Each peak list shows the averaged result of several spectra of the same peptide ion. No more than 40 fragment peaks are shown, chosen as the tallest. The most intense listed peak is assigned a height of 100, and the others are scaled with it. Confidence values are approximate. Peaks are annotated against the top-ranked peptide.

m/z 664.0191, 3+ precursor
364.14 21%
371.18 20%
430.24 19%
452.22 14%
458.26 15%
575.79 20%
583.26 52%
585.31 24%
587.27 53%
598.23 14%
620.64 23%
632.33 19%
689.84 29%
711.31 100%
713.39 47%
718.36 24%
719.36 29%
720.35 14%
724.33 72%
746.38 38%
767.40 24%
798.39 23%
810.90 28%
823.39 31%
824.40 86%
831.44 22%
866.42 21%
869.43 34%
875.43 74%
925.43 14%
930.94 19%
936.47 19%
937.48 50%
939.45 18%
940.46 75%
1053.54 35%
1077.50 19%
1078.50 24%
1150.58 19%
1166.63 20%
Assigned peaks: y3 = 452.22 | y4 = 583.26 | y5 = 711.31 | y6 = 824.40 | y7 = 937.48 | y12^2+ = 718.36 | b4 = 458.26 | b7 = 798.39 | b8 = 869.43 | b9 = 940.46 | b10 = 1053.54 | b11 = 1166.63 | internal DAAL = 371.18
Top hit: KELSPQDAALLIQMNYR 99%
Chemical formula: C87H144N24O27S; Theoretical neutral mass: 1989.0353 Da; Residues whose order the peaks leave open: K1-S4, Q6-D7, N15-R17

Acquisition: Taxon: Zea mays. Precursors were fragmented using CID.